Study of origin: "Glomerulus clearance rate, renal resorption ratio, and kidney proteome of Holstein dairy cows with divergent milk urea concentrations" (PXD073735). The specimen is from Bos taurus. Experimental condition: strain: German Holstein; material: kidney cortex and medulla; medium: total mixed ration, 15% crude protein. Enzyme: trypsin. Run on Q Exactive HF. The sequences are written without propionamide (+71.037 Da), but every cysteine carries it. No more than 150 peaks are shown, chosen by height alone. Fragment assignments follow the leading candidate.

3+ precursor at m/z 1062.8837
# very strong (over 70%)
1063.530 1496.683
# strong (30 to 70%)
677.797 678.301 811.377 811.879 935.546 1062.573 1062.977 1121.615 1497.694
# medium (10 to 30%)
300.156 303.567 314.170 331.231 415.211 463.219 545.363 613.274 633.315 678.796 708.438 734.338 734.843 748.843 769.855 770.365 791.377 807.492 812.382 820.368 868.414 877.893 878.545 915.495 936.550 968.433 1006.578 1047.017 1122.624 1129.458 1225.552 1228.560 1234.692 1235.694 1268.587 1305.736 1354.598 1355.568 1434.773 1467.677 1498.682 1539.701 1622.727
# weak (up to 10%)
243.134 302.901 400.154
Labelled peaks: 331.231 y3 +ALK | 545.363 y5 +TL | 708.438 y6 +Y | 807.492 y7 +V | 878.545 y8 +A | 935.546 y9 +G | 1006.578 y10 +A | 1121.615 y11 +D | 1234.692 y12 +L | 1305.736 y13 +A | 1434.773 y14 +E | 314.170 b3 +LAE | 968.433 b8 | 1225.552 b10 +QE | 613.274 b10²⁺ | 1354.598 b11 +E | 677.797 b11²⁺ | 1467.677 b12 +L | 734.338 b12²⁺ | 769.855 b13²⁺ +A | 820.368 b14²⁺ +T | 1622.727 b14-NH3 | 811.377 b14-H2O²⁺ | 868.414 b15-NH3²⁺ | 243.134 int. EL | 300.156 int. ALD | 678.301 b11²⁺ isotope | 734.843 b12²⁺ isotope | 811.879 b14-H2O²⁺ isotope | 812.382 b14-H2O²⁺ 2nd isotope | 936.550 y9 isotope | 1122.624 y11 isotope | 1235.694 y12 isotope
Interpretation: LAELM(+15.99)EQHQEELATIEALDAGAVYTLALK (confidence 0.99)
Bond coverage: 18 of 28; Protein's organism: Bos taurus; Order taken from the database: L1-E3, L4-H8, Q9-E10, T25-L26, A27-K29